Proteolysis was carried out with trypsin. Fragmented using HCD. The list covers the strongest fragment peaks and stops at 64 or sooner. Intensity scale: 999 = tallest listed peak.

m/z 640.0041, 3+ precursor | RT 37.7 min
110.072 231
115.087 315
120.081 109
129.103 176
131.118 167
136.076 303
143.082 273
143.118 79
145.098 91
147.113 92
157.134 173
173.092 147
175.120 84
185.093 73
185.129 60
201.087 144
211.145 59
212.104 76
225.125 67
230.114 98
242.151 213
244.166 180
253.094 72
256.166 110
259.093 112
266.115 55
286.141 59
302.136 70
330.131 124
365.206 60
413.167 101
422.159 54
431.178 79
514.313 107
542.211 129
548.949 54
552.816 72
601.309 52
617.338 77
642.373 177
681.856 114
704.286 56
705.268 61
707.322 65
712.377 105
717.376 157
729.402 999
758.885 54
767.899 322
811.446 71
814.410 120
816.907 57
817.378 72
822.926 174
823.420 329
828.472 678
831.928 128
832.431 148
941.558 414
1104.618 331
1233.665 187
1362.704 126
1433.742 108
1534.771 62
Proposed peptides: {"AAIQTAEEYLVSQNRPK": "99%"}
Mods: none
Explained intensity: 80%
Measured neutral mass: 1916.990 Da
Residues the ladder does not order: N14-R15
Annotation:
m/z 115.087: a2
m/z 129.103: y1-H2O
m/z 136.076: imm Y
m/z 143.082: b2
m/z 145.098: internal-TA-CO
m/z 147.113: y1
m/z 157.134: internal-AI-CO
m/z 173.092: internal-TA
m/z 185.129: internal-AI
m/z 201.087: internal-AE
m/z 212.104: internal-QT-H2O
m/z 230.114: internal-QT
m/z 242.151: internal-IQ
m/z 244.166: y2
m/z 256.166: b3
m/z 259.093: internal-EE
m/z 302.136: internal-TAE
m/z 330.131: internal-AEE
m/z 365.206: y6(2+)
m/z 422.159: internal-EEY
m/z 431.178: internal-TAEE
m/z 514.313: y4
m/z 552.816: y9(2+)
m/z 617.338: y10(2+)
m/z 642.373: y5
m/z 681.856: y11(2+)
m/z 712.377: y6-NH3
m/z 717.376: y12(2+)
m/z 729.402: y6
m/z 767.899: y13(2+)
m/z 811.446: y7-NH3
m/z 822.926: y14-H2O(2+)
m/z 823.420: y14-NH3(2+)
m/z 828.472: y7
m/z 831.928: y14(2+)
m/z 832.431: y14(2+) M+1
m/z 941.558: y8
m/z 1104.618: y9
m/z 1233.665: y10
m/z 1362.704: y11
m/z 1433.742: y12